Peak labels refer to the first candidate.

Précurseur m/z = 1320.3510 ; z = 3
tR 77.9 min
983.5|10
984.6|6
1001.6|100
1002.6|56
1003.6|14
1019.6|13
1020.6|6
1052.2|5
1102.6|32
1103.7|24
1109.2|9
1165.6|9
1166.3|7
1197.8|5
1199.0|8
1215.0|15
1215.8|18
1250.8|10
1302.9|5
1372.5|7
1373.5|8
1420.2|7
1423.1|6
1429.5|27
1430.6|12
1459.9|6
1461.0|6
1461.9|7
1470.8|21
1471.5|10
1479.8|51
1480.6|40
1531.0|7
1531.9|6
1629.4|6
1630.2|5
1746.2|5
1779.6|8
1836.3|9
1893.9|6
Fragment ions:
  1001.6 y9+
  1102.6 y10+ +T
  1459.9 y13+ +EDL
  1531.0 y14+ +A
  1470.8 y27++
  1019.6 b10+
  1109.2 b21++
  1165.6 b22++ +I
  1250.8 b24++ +VA
  1429.5 b27++ +EDL
  1479.8 b28++ +T
  1629.4 b31++ +PSD
  1779.6 b34++ +TAQ
  1836.3 b35++ +L
  1197.8 y11-H2O+
  1461.9 y27-H2O++
  1002.6 y9+ isotope
  1020.6 b10+ isotope
  1103.7 y10+ isotope
  1461.0 y13+ isotope
  1531.9 y14+ isotope
Top hit: VTGHLLGVEIPN(deam)PSMISEEVIIVAEDLTPSDTAQLNR, probability 70%; alternatively anything else, probability 30%
Measured neutral mass: 3958.031 Da

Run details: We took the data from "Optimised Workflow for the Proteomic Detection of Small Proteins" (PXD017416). The sample originates from Bacillus subtilis subsp. subtilis str. 168. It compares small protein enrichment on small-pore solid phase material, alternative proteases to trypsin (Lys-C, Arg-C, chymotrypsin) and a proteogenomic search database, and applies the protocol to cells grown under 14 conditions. Experimental condition: strain: 168 trp+; material: cells (intracellular proteins); extract: Arg-C digest; method: LTQ Orbitrap Elite, CID. Proteolysis: trypsin. Acquired with CID fragmentation. Low-resolution MS/MS; allow 0.5 m/z on fragment masses.